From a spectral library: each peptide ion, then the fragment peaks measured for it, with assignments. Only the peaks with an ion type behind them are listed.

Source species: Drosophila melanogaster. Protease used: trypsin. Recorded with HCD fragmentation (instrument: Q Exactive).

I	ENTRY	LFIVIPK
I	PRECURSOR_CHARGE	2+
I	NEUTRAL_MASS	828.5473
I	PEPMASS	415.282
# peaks
101.108 [20] immonium K,
120.081 [690] immonium F,
129.102 [101] y1-18,
130.086 [29] y1-17,
147.113 [102] y1,
183.149 [10] internal IP-28,
185.165 [92] internal IV-28,
211.143 [23] internal IP,
213.159 [176] internal IV,
226.155 [138] y2-18,
227.141 [14] y2-17,
233.165 [602] a2,
244.165 [999] y2,
261.159 [316] b2,
326.242 [16] internal IVI,
339.238 [11] y3-18,
357.249 [135] y3,
360.228 [146] internal FIV,
374.243 [28] b3,
445.317 [14] a4,
456.318 [76] y4,
473.309 [11] b4,
569.402 [127] y5,
716.471 [68] y6
Certainty: 0.99

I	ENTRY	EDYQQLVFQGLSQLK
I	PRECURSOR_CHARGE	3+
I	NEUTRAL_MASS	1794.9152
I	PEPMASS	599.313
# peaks
101.071 [189] immonium Q,
102.055 [46] a1,
120.081 [999] immonium F,
129.102 [179] y1-18,
130.086 [43] y1-17,
136.076 [456] immonium Y,
143.118 [25] internal GL-28,
147.113 [94] y1,
171.113 [43] internal GL,
173.128 [22] internal LS-28,
186.088 [20] internal QG,
198.087 [33] internal SQ-18,
201.124 [29] internal LS,
214.155 [27] internal QL-28,
216.097 [109] internal SQ,
219.148 [26] internal VF-28,
227.066 [26] b2-18,
242.149 [39] internal QL,
242.186 [29] y2-18,
245.077 [44] b2,
247.144 [19] internal VF,
257.124 [62] internal QQ,
260.197 [90] y2,
276.134 [132] internal FQ,
292.129 [112] internal YQ,
299.171 [29] internal QGL,
329.180 [26] internal LSQ,
333.155 [49] internal FQG,
370.246 [21] y3-18,
371.229 [39] y3-17,
378.224 [46] y7-18^2+,
386.203 [39] internal QGLS,
388.254 [32] y3,
390.130 [62] b3-18,
407.155 [58] internal DYQ,
408.142 [27] b3,
420.189 [53] internal YQQ,
475.288 [155] y4,
518.187 [93] b4-18,
533.275 [24] internal YQQL,
535.211 [48] internal DYQQ,
536.203 [67] b4,
588.369 [42] y5,
645.393 [385] y6,
646.245 [121] b5-18,
664.256 [121] b5,
755.435 [37] y7-18,
756.427 [166] y7-17,
759.329 [75] b6-18,
760.320 [29] b6-17,
773.455 [82] y7,
777.337 [92] b6,
876.402 [27] b7,
920.519 [186] y8,
1019.582 [24] y9
Certainty: 0.99

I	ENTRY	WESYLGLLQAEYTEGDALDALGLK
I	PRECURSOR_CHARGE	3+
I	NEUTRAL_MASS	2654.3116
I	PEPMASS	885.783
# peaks
101.071 [145] immonium Q,
102.055 [168] immonium E,
129.102 [106] y1-18,
130.086 [93] y1-17,
136.076 [999] immonium Y,
147.113 [174] y1,
159.092 [453] immonium W,
242.150 [259] internal ALG,
284.196 [75] internal LGL,
288.133 [84] a2,
300.157 [74] internal DAL,
316.129 [196] b2,
317.218 [307] y3,
329.146 [118] internal QAE,
357.177 [80] internal GDAL,
371.192 [56] internal ALDA,
385.147 [73] b3-18,
403.156 [86] b3,
430.302 [138] y4,
442.227 [56] internal LQAE,
501.339 [233] y5,
548.210 [57] b4-18,
616.368 [251] y6,
729.454 [142] y7,
736.323 [61] b6,
800.499 [198] y8,
821.418 [71] a7,
831.408 [113] b7-18,
849.416 [278] b7,
915.507 [96] y9,
962.494 [69] b8,
972.536 [539] y10,
1083.562 [71] y11-18,
1101.577 [252] y11,
1202.626 [234] y12,
1365.679 [113] y13,
1565.760 [59] y15
Certainty: 0.99

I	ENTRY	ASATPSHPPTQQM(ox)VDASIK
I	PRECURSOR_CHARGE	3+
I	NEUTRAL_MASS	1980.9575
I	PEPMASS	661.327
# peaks
101.071 [91] immonium Q,
110.072 [999] immonium H,
129.102 [266] y1-18,
130.086 [220] y1-17,
131.082 [765] a2,
141.066 [300] b2-18,
145.097 [293] internal AT-28,
147.113 [452] y1,
155.081 [67] internal AT-18,
159.076 [801] b2,
167.081 [250] internal PS-18,
173.092 [355] internal AT,
185.092 [60] internal PS,
212.103 [928] b3-18,
215.102 [70] internal VD,
225.098 [100] internal SH,
230.114 [158] b3,
235.118 [77] internal HP,
242.113 [120] internal SAT-18,
260.124 [159] internal SAT,
260.197 [191] y2,
268.129 [86] internal TPS-18,
286.139 [180] internal TPS,
303.165 [137] a4,
304.140 [341] internal PSH-18,
313.151 [173] b4-18,
322.151 [375] internal PSH,
331.161 [245] b4,
347.229 [172] y3,
400.254 [52] y4-18,
418.266 [413] y4,
423.201 [126] internal TPSH,
533.293 [208] y5,
552.274 [102] internal PPTQQ,
617.305 [85] y11^2+,
632.364 [160] y6,
633.838 [451] y12-64^2+,
665.836 [624] y12^2+,
702.365 [95] y13-64^2+,
715.393 [93] y7-64,
734.367 [181] y13^2+,
777.880 [54] y14^2+,
779.391 [126] y7,
794.408 [340] y15-64^2+,
826.414 [424] y15^2+,
843.453 [55] y8-64,
846.408 [51] b9,
890.433 [54] y8-17,
912.451 [64] y17^2+,
1169.621 [140] y11-64,
1233.611 [121] y11,
1266.666 [491] y12-64,
1330.667 [553] y12
Certainty: 0.99

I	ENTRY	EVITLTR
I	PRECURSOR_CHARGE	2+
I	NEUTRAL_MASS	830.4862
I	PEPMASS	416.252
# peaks
102.055 [73] a1,
112.087 [30] immonium R-17,
157.108 [11] y1-18,
158.092 [55] y1-17,
175.119 [316] y1,
185.165 [55] internal VI-28,
187.144 [184] internal IT-28,
197.128 [48] internal IT-18,
201.123 [654] a2,
211.107 [78] b2-18,
213.159 [13] internal VI,
215.139 [137] internal IT,
229.117 [129] b2,
259.140 [131] y2-17,
276.166 [191] y2,
293.190 [21] y5-18^2+,
316.186 [12] internal TLT,
324.193 [24] b3-18,
371.239 [13] y3-18,
372.224 [43] y3-17,
389.250 [317] y3,
425.240 [38] b4-18,
472.289 [38] y4-18,
473.272 [33] y4-17,
490.298 [999] y4,
585.375 [37] y5-18,
603.382 [652] y5,
702.455 [21] y6
Certainty: 0.99